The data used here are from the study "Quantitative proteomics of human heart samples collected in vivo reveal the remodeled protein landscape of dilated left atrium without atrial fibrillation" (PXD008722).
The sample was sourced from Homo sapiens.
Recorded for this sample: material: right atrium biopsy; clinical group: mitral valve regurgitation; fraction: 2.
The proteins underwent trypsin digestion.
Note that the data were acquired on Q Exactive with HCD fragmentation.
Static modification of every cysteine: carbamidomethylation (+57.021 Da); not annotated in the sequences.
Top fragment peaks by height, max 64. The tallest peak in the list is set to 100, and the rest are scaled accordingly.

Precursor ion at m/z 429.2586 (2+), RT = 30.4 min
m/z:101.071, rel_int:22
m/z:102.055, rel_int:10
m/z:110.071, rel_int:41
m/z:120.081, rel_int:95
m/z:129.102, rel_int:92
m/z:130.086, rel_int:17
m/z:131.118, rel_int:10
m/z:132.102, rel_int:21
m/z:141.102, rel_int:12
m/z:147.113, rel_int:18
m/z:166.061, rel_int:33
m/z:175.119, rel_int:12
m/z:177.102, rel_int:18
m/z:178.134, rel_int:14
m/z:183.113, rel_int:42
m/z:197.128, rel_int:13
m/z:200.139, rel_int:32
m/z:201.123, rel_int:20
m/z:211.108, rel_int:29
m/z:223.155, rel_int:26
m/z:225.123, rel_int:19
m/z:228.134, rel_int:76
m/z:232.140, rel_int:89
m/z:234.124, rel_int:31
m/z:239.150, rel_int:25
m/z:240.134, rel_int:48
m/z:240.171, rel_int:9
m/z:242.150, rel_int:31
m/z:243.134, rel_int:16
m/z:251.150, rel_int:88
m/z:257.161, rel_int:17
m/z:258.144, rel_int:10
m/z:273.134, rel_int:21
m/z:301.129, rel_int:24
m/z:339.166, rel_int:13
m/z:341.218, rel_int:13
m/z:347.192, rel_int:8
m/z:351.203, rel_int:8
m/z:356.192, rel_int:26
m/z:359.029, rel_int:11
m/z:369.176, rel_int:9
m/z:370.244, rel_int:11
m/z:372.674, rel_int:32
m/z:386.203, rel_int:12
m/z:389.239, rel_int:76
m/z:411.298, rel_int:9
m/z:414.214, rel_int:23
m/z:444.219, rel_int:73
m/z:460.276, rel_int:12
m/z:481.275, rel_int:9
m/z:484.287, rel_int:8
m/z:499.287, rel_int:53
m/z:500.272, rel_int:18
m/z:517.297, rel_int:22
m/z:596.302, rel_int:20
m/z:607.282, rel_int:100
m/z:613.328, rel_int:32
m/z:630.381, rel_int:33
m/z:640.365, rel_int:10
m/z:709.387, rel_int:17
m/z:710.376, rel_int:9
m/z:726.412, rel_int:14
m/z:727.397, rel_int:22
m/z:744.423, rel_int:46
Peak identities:
- y1, 132.10
- y3, 389.24
- y4, 517.30
- y5, 630.38
- y6, 744.42
- b2, 228.13
- b3, 341.22
- b6, 726.41
- y2-H2O, 243.13
- y4-H2O, 499.29
- y4-NH3, 500.27
- y6-NH3, 727.40
- b2-NH3, 211.11
- b6-NH3, 709.39
- a2, 200.14
- internal-NLQ, 356.19
- internal-LQK, 370.24
- internal-QKE, 386.20
- internal-NLQK, 484.29
- imm(Q), 101.07
- imm(E), 102.06
Best match: INLQKEI (95%)
Modified residues: none
Elemental formula: C38H68N10O12
Precursor error: +1.0 ppm
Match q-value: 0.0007
Residues whose order the peaks leave open: K5-E6